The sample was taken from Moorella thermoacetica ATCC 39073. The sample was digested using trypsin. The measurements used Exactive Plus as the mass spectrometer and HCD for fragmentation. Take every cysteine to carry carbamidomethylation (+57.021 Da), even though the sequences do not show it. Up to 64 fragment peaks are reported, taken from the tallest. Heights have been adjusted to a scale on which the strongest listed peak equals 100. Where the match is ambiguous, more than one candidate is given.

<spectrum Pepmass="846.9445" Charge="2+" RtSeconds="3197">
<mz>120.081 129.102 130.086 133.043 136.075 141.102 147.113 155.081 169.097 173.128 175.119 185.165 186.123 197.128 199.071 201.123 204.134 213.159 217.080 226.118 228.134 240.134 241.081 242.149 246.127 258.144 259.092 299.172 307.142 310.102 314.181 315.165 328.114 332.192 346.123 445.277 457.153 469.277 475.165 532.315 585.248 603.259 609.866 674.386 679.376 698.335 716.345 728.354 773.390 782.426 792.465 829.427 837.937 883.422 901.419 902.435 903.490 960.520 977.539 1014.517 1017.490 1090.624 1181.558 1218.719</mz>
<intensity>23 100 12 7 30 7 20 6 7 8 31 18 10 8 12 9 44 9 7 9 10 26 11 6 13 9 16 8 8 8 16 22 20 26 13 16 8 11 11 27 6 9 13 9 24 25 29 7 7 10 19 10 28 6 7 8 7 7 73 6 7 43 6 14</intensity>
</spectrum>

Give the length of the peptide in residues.
15 amino acid residues.

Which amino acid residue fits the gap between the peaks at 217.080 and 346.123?
With a residue mass of 129.043, glutamate (E) matches the gap of 129.043.

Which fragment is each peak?
| m/z | ion |
|---|---|
| 120.081 | F immonium |
| 129.102 | y1-H2O |
| 130.086 | y1-NH3 |
| 147.113 | y1 |
| 173.128 | int. SL-CO |
| 186.123 | y2-H2O |
| 199.071 | b2-H2O |
| 201.123 | int. SL |
| 204.134 | y2 |
| 217.080 | b2 |
| 240.134 | int. EK-H2O |
| 241.081 | int. EE-H2O |
| 242.149 | int. QL |
| 258.144 | int. EK |
| 259.092 | int. EE |
| 299.172 | int. IGQ |
| 314.181 | y3-H2O |
| 315.165 | y3-NH3 |
| 328.114 | b3-H2O |
| 332.192 | y3 |
| 346.123 | b3 |
| 445.277 | y4 |
| 457.153 | b4-H2O |
| 475.165 | b4 |
| 532.315 | y5 |
| 585.248 | b5-H2O |
| 603.259 | b5 |
| 609.866 | y11^2 |
| 674.386 | y12^2 |
| 679.376 | y6 |
| 698.335 | b6-H2O |
| 716.345 | b6 |
| 782.426 | y14^2 |
| 792.465 | y7 |
| 837.937 | parent-H2O^2 |
| 883.422 | b8-H2O |
| 901.419 | b8 |
| 903.490 | y8-NH3 |
| 960.520 | y9-NH3 |
| 977.539 | y9 |
| 1014.517 | b9 |
| 1090.624 | y10 |
| 1218.719 | y11 |

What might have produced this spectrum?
{"ESEEKIGQLFSLQGK": 0.99}

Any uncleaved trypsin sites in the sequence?
n = 1; after K5.